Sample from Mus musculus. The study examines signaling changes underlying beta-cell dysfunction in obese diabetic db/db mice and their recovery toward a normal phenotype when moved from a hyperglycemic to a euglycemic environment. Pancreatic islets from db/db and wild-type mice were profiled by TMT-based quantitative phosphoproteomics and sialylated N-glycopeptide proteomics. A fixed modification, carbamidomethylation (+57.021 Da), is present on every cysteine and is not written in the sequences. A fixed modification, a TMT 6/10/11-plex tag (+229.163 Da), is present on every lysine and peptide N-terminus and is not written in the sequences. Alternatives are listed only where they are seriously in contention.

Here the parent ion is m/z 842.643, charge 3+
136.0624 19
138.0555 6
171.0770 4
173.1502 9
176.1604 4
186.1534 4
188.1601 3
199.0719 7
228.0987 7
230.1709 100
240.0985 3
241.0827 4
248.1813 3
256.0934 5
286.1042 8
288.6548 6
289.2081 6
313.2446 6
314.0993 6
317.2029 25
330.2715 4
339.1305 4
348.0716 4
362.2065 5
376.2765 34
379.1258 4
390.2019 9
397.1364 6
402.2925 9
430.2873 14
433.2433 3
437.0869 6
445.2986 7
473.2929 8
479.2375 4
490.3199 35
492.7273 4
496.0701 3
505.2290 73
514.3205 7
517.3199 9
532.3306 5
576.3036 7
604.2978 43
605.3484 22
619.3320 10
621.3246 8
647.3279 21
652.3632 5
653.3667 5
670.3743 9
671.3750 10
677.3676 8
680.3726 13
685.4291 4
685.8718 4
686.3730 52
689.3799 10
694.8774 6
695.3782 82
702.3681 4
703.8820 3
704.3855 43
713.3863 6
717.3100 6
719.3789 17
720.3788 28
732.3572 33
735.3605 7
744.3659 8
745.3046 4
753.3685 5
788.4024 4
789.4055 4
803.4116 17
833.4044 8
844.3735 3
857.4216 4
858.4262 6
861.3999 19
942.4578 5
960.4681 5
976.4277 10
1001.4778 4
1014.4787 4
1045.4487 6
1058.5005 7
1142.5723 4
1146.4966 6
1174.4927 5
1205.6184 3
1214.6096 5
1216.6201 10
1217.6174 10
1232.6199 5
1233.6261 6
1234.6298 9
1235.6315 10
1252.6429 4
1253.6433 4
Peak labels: [(376.2765, "y1+ +K"), (490.3199, "y2+ +N"), (605.3484, "y3+ +D"), (720.3788, "y4+ +D"), (390.2019, "b1+ +C"), (505.2290, "b2+ +D"), (604.2978, "b3+ +V"), (732.3572, "b4+ +Q"), (861.3999, "b5+ +E"), (976.4277, "b6+ +D"), (473.2929, "y2-NH3+"), (702.3681, "y4-H2O+"), (803.4116, "y5-H3PO4+"), (844.3735, "b5-NH3+"), (1045.4487, "b7-H3PO4+"), (1174.4927, "b8-H3PO4+"), (362.2065, "a1+"), (576.3036, "a3+"), (833.4044, "a5+"), (230.1709, "whole tag")]
Candidates:
1. CDVQEDS[+79.9663]EGS[+79.9663]ET[+79.9663]DDNK | 99%
Modifications: phosphorylation on S7, phosphorylation on S10 and phosphorylation on T12; Intensity explained: 40%; Protein's organism: Mus musculus; Order not fixed by the main ion series: S7-T12